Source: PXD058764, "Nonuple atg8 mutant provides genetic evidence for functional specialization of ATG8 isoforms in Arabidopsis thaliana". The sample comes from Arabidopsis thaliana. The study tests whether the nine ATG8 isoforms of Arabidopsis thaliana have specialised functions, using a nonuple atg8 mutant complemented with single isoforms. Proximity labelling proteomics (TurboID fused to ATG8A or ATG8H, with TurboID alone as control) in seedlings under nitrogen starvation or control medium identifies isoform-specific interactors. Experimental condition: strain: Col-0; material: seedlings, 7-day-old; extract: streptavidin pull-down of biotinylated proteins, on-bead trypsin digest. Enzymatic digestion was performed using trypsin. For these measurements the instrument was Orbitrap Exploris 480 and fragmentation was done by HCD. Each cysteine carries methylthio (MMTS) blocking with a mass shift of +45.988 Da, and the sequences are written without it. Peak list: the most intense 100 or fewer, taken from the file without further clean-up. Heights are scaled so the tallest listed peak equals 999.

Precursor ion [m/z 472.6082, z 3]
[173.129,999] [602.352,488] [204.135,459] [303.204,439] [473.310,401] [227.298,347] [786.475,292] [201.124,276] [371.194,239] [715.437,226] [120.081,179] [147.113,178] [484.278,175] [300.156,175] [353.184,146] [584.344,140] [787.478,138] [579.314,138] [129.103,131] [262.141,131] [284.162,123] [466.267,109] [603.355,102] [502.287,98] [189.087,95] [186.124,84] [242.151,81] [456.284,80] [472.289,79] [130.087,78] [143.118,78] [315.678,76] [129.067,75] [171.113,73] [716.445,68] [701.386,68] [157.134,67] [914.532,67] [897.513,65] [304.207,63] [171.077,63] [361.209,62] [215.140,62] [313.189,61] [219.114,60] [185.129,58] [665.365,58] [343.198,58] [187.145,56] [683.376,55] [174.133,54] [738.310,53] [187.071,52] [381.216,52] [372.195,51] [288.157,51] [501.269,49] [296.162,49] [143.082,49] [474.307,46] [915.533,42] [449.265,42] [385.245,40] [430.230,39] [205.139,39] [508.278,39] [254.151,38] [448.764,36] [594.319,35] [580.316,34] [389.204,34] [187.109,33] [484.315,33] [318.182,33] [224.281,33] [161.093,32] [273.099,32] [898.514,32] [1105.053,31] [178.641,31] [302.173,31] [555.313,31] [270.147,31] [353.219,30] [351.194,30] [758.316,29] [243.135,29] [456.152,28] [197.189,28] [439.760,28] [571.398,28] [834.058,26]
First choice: SLSTLQALEGIVGK
ID confidence: 99%
Other possibilities: -
Modified residues: none | Molecular formula: C62H110N16O21 | Calculated mass: 1414.8031 Da | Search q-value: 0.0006 | Specificity: one end was not made by the enzyme | Order not fixed by the main ion series: S1-L2, E9-I11
Peaks accounted for: 147.113 y1 | 204.135 y2 | 303.204 y3 | 602.352 y6 | 715.437 y7 | 786.475 y8 | 914.532 y9 | 201.124 b2 | 288.157 b3 | 389.204 b4 | 502.287 b5 | 701.386 b7 | 129.103 y1-H2O | 130.087 y1-NH3 | 186.124 y2-H2O | 187.109 y2-NH3 | 456.284 y5-NH3 | 584.344 y6-H2O | 897.513 y9-NH3 | 448.764 y9-H2O 2+ | 270.147 b3-H2O | 371.194 b4-H2O | 484.278 b5-H2O | 683.376 b7-H2O | 173.129 a2 | 361.209 a4 | 143.118 int GI-CO | 157.134 int AL-CO | 161.093 int ST-CO | 171.077 int ST-H2O | 171.113 int GI | 185.129 int AL | 187.071 int EG | 187.145 int TL-CO | 189.087 int ST | 215.140 int TL | 242.151 int LQ | 243.135 int LE | 284.162 int LST-H2O | 300.156 int LEG | 302.173 int LST | 313.189 int LQA | 343.198 int TLQ | 430.230 int STLQ | 174.133 a2 M+1 | 205.139 y2 M+1 | 304.207 y3 M+1 | 372.195 b4-H2O M+1 | 603.355 y6 M+1 | 716.445 y7 M+1 | 787.478 y8 M+1 | 898.514 y9-NH3 M+1 | 915.533 y9 M+1